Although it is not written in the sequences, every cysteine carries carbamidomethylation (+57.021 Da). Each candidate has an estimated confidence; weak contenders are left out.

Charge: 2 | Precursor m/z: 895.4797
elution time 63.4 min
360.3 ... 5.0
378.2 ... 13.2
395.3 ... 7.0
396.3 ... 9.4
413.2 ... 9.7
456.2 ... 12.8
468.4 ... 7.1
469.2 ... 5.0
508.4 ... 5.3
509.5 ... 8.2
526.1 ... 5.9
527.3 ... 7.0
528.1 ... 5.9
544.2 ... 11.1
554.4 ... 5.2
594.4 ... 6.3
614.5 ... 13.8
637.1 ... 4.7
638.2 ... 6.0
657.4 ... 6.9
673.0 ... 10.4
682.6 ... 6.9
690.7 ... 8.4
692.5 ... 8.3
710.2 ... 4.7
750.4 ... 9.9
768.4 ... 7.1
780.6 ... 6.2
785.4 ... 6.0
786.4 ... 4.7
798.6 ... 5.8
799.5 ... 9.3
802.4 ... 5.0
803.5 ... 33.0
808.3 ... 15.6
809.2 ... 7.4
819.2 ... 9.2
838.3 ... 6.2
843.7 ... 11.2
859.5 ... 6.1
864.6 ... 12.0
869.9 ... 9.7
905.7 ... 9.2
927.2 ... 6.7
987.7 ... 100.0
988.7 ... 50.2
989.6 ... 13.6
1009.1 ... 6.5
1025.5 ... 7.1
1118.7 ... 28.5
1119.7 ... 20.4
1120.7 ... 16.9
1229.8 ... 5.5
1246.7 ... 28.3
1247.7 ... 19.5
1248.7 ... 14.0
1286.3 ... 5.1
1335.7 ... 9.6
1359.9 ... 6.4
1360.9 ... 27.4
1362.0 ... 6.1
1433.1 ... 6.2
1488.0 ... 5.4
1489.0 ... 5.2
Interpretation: SSQGAIQMPLYSAPIVK
Match probability: 0.99
Precursor mass error: +0.2 ppm
Share of listed intensity explained: 51%
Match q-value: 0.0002
Measured neutral mass: 1788.945 Da
Residues the ladder does not order: S1-Q3, P9-Y11, S12-A13, P14-K17
Annotated peaks: 456.2 -> y4, 614.5 -> y6, 987.7 -> y9, 1118.7 -> y10, 1246.7 -> y11, 1359.9 -> y12, 1488.0 -> y14, 360.3 -> b4, 544.2 -> b6, 803.5 -> b8, 509.5 -> y5-H2O, 1229.8 -> y11-NH3, 799.5 -> y15-H2O++, 413.2 -> b5-H2O, 526.1 -> b6-H2O, 785.4 -> b8-H2O, 988.7 -> y9 isotope, 1119.7 -> y10 isotope, 1247.7 -> y11 isotope, 1489.0 -> y14 isotope

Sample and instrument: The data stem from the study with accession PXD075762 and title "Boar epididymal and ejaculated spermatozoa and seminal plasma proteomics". Sample species: Sus scrofa domesticus. Sample details: strain: Pietrain; material: ejaculated spermatozoa; health: mature fertile; fraction: gel band 3; extract: SDS extraction, SDS-PAGE in-gel tryptic digest. Peptides were produced with trypsin as the protease. The instrument in this experiment was LTQ Orbitrap Velos; ions were fragmented by CID. Fragment m/z values are accurate only to about 0.5.